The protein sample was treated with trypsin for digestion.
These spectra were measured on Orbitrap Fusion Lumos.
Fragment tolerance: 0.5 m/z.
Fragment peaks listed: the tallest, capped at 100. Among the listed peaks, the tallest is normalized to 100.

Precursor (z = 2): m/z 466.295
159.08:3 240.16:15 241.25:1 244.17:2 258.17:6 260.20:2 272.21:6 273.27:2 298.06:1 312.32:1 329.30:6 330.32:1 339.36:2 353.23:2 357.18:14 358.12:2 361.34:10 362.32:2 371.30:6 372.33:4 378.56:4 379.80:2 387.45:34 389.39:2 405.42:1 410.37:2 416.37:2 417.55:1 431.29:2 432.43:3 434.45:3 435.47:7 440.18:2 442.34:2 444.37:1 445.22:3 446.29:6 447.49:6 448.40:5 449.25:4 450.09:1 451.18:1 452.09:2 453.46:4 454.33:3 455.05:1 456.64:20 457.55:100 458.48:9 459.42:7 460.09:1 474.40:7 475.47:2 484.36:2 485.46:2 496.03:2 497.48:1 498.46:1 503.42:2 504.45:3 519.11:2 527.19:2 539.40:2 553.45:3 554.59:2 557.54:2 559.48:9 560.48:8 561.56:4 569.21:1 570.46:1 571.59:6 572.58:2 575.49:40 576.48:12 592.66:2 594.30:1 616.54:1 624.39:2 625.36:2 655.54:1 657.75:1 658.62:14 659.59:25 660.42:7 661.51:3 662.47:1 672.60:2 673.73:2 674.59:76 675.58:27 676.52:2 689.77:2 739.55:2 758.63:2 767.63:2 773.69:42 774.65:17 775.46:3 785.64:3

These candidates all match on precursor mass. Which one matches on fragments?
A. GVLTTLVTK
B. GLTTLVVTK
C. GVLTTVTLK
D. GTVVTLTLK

D, sequence GTVVTLTLK.

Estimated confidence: 0.99
Annotated peaks: {"240.16": "b3-H2O", "258.17": "b3", "357.18": "b4", "358.12": "b4 M+1", "361.34": "y3", "362.32": "y3 M+1", "387.45": "y7^2", "457.55": "prec-H2O^2", "474.40": "y4", "475.47": "y4 M+1", "553.45": "b6-H2O", "571.59": "b6", "572.58": "b6 M+1", "575.49": "y5", "576.48": "y5 M+1", "672.60": "b7", "674.59": "y6", "675.58": "y6 M+1", "773.69": "y7", "774.65": "y7 M+1", "785.64": "b8"}